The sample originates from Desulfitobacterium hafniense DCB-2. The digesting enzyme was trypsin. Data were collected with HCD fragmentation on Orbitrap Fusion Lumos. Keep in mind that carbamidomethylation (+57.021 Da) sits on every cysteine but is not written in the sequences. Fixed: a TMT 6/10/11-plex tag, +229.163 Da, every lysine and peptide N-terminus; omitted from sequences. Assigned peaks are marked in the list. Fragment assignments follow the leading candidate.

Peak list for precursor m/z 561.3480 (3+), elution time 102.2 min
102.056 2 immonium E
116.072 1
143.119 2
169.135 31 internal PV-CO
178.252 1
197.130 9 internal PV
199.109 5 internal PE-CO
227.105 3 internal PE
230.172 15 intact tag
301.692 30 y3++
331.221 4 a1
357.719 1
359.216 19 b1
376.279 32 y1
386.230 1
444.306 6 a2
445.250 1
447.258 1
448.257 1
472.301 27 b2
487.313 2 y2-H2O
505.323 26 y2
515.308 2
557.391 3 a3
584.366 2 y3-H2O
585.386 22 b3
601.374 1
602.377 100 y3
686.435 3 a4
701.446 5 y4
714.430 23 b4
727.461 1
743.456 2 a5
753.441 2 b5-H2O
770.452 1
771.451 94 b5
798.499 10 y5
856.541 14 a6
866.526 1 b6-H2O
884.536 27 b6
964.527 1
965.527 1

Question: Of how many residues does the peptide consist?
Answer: Residues: 11.

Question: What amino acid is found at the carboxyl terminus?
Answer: Lysine, i.e. K.

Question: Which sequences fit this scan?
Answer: EILEGIPVPEK
Confidence: 99%
Could also be: none close